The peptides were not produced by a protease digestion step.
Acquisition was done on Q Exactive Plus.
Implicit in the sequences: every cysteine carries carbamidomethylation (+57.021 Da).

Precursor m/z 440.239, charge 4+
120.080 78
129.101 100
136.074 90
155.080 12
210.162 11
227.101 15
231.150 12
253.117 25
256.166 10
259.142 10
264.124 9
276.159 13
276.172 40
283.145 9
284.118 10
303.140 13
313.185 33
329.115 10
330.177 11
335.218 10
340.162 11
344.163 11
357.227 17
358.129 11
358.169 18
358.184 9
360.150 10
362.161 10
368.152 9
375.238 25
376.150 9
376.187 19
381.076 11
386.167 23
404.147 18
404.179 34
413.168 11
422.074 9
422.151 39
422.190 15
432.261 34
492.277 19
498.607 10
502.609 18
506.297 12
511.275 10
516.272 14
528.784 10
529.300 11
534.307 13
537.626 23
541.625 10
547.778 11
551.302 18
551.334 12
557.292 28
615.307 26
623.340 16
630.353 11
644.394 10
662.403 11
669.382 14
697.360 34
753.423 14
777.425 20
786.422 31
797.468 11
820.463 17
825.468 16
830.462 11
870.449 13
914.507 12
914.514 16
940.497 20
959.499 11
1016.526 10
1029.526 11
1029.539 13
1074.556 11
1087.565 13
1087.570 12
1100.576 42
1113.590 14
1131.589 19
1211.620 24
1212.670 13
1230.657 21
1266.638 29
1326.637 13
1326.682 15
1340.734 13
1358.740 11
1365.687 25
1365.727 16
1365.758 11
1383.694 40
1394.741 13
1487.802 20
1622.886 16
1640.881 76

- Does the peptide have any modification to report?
  Modifications to report: none.

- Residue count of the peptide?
  It contains 15 residues.

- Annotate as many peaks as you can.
  * 253.12 = y2
* 623.34 = y5
* 786.42 = y6
* 914.51 = y7
* 1029.54 = y8
* 1100.58 = y9
* 615.31 = y10++
* 1326.68 = y11
* 1383.69 = y12
* 537.63 = y14+++
* 276.17 = b2
* 375.24 = b3
* 432.26 = b4
* 753.42 = b13++
* 502.61 = b13+++
* 1211.62 = y10-H2O
* 1365.69 = y12-H2O
* 259.14 = b2-NH3
* 357.23 = b3-H2O
* 1487.80 = b13-H2O
* 413.17 = int PEAD
* 534.31 = int YRLT
* 120.08 = imm(F)
* 136.07 = imm(Y)

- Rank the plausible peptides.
    FKVGPEADKYRLTYA 90%

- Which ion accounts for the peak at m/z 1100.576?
  At m/z 1100.576 the ion is y9, which denotes the last 9 residues (ADKYRLTYA), charge 1+.

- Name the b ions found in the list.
  b2, b3, b4 and b13.

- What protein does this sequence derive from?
  Fibrinogen gamma chain (FGG, P02679), residues 291 to 305.